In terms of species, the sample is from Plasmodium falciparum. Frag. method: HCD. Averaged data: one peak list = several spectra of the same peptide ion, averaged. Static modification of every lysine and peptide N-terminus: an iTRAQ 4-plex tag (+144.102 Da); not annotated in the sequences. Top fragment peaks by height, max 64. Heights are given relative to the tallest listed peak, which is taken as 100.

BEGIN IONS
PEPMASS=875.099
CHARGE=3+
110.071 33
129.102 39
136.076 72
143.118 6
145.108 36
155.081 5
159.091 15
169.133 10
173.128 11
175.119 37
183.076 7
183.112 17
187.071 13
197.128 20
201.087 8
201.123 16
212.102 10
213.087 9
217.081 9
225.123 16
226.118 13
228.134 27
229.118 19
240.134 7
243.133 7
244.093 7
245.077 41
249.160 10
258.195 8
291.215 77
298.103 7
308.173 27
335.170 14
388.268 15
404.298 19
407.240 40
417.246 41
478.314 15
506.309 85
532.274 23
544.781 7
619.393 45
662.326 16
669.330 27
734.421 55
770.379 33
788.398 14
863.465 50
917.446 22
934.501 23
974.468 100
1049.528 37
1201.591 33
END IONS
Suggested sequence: YVVLDEADEMLNLGFTHDIER [0.99]
Modified residues: only the fixed ones
Chemical formula: C113[13C]3H179N28[15N]O38S
Cleavages seen: 16 of 20
Order taken from the database: E9-L11, N12-L13, I19-E20
Peak annotations: immonium H at 110.07 | immonium Y at 136.08 | intact tag at 145.11 | y1 at 175.12 | int. EA-H2O at 183.08 | int. AD at 187.07 | int. EA at 201.09 | int. LD-CO at 201.12 | int. DE-CO at 217.08 | int. IE-H2O at 225.12 | int. LN at 228.13 | int. LD at 229.12 | int. IE at 243.13 | int. DE at 245.08 | b1 at 308.17 | y5^2 at 335.17 | b2 at 407.24 | y3 at 417.25 | a3 at 478.31 | b3 at 506.31 | y4 at 532.27 | b4 at 619.39 | y5 at 669.33 | b5 at 734.42 | y6 at 770.38 | b6 at 863.47 | y7 at 917.45 | b7 at 934.50 | y8 at 974.47 | b8 at 1049.53 | y10 at 1201.59